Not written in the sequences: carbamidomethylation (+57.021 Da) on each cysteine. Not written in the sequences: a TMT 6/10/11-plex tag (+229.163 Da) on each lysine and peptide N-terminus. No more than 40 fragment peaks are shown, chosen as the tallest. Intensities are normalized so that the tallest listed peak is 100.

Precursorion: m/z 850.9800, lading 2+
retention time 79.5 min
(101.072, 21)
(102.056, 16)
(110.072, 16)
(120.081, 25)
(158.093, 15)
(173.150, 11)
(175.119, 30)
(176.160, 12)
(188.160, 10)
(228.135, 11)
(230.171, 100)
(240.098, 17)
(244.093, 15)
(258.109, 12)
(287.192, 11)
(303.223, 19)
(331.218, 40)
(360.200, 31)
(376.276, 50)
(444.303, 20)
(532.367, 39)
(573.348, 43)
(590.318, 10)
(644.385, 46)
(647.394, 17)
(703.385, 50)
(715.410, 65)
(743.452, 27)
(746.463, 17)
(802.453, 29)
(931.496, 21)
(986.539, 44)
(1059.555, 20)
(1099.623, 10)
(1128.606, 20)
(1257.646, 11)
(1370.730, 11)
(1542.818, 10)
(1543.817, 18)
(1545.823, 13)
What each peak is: 175.119 [y1], 360.200 [y3], 715.410 [y6], 1128.606 [y10], 1257.646 [y11], 1370.730 [y12], 331.218 [b1], 444.303 [b2], 573.348 [b3], 644.385 [b4], 743.452 [b5], 986.539 [b7], 1099.623 [b8], 158.093 [y1-NH3], 303.223 [a1], 228.135 [internal VQ], 240.098 [internal EQ-H2O], 244.093 [internal QD], 258.109 [internal EQ], 101.072 [imm Q], 102.056 [imm E], 230.171 [whole tag]
Call: TLEAVQDLLEQGR, probability 99%
Formula: C70[13C]4H126N19[15N]O25
Calculated monoisotopic mass: 1699.9308 Da
From protein: Fatty acid synthase (Fasn, P19096)

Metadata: organism=Mus musculus. Sample details: material: skeletal muscle. Protein cleavage by trypsin. Measured on Q Exactive HF.